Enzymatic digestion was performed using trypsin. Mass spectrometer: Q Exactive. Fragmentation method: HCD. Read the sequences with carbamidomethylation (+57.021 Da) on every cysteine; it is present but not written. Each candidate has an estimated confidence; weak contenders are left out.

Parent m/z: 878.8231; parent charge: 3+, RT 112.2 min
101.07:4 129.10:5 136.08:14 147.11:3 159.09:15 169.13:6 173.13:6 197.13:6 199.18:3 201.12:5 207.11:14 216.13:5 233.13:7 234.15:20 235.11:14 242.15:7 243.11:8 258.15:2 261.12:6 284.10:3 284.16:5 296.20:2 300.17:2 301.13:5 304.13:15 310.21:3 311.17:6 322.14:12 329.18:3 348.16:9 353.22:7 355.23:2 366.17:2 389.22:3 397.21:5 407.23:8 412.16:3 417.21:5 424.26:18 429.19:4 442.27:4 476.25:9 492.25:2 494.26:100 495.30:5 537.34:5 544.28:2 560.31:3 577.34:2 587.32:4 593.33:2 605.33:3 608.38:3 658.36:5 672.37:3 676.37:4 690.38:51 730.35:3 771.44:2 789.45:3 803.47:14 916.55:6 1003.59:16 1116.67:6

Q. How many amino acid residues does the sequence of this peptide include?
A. Number of residues: 24.

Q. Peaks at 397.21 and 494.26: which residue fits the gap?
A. Delta = 97.05; match: proline (P) (residue mass 97.05).

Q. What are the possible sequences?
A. {"AYSIGLALSTLWNQLSLLPVPYSK": "99%"}

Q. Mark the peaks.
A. 101.07 [Imm-Q] | 129.10 [y_1-H2O] | 136.08 [Imm-Y] | 147.11 [y_1] | 159.09 [Imm-W] | 169.13 [internal PV-CO] | 173.13 [internal SI-CO] | 197.13 [internal PV] | 201.12 [internal SI] | 207.11 [a_2] | 216.13 [y_2-H2O] | 233.13 [internal PY-CO] | 234.15 [y_2] | 235.11 [b_2] | 242.15 [internal QL] | 243.11 [internal NQ] | 258.15 [internal SIG] | 261.12 [internal PY] | 300.17 [internal LW] | 301.13 [internal WN] | 304.13 [b_3-H2O] | 310.21 [internal LPV] | 311.17 [internal QLS-H2O] | 322.14 [b_3] | 329.18 [internal QLS] | 348.16 [internal PYS] | 355.23 [internal IGLA] | 397.21 [y_3] | 417.21 [b_4-H2O] | 429.19 [internal WNQ] | 442.27 [internal QLSL] | 476.25 [y_4-H2O] | 492.25 [b_5] | 494.26 [y_4] | 544.28 [internal PVPYS] | 577.34 [a_6] | 587.32 [b_6-H2O] | 593.33 [y_5] | 605.33 [b_6] | 658.36 [b_7-H2O] | 672.37 [y_6-H2O] | 676.37 [b_7] | 690.38 [y_6] | 771.44 [b_8-H2O] | 789.45 [b_8] | 803.47 [y_7] | 916.55 [y_8] | 1003.59 [y_9] | 1116.67 [y_10]

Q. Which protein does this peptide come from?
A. Glomulin (GLMN, Q92990), residues 140 to 163.

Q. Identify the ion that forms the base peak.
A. For m/z 494.26, the assignment is y_4: the last 4 residues (PYSK), charge 1+.